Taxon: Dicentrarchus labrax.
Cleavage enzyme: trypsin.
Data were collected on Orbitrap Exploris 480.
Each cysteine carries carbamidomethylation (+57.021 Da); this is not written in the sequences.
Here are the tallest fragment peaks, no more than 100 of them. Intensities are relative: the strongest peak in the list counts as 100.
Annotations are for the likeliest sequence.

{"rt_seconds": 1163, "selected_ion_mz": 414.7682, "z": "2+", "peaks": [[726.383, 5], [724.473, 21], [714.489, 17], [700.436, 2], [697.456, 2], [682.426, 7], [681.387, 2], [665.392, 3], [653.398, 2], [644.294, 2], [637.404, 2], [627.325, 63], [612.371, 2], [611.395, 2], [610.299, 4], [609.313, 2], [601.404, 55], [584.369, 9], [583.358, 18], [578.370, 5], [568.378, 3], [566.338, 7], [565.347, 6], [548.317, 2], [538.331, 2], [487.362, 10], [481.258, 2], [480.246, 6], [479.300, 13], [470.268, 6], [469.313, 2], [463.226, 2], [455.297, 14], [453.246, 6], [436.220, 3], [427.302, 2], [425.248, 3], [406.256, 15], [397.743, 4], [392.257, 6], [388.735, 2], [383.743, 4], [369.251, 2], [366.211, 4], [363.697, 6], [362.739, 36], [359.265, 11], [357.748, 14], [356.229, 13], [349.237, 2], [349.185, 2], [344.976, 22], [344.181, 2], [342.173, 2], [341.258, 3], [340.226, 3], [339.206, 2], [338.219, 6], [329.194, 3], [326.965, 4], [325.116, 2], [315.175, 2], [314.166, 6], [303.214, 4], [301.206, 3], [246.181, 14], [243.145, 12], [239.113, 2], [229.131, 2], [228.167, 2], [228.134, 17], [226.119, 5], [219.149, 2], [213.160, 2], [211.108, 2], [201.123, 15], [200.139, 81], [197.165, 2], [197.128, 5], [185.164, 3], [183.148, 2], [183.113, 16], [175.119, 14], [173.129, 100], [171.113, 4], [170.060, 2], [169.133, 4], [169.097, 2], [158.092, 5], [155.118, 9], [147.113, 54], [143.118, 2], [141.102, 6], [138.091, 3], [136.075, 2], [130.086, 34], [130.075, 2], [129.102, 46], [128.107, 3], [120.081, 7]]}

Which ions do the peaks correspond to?
147.113 is y1 | 246.181 is y2 | 359.265 is y3 | 487.362 is y4 | 601.404 is y5 | 301.206 is y5(2+) | 714.489 is y6 | 357.748 is y6(2+) | 228.134 is b2 | 470.268 is b4 | 583.358 is b5 | 682.426 is b6 | 129.102 is y1-H2O | 130.086 is y1-NH3 | 341.258 is y3-H2O | 697.456 is y6-NH3 | 349.237 is y6-NH3(2+) | 211.108 is b2-NH3 | 453.246 is b4-NH3 | 565.347 is b5-H2O | 200.139 is a2 | 406.256 is p-NH3(2+) | 185.164 is LV-CO internal | 213.160 is LV internal | 243.145 is NK internal | 356.229 is LNK internal | 455.297 is NKLV internal | 469.313 is LNKL internal

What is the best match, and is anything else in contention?
NLNKLVK
Chance of being right: 99%

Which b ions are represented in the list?
b2, b4, b5 and b6.

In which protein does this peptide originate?
Vitellogenin domain-containing protein (apobb.1, A0A8C4GX89), residues 730 to 736 (not unique: other genes encoding it, 1).

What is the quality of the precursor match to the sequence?
Calc. m/z 414.7687, error -1.3 ppm.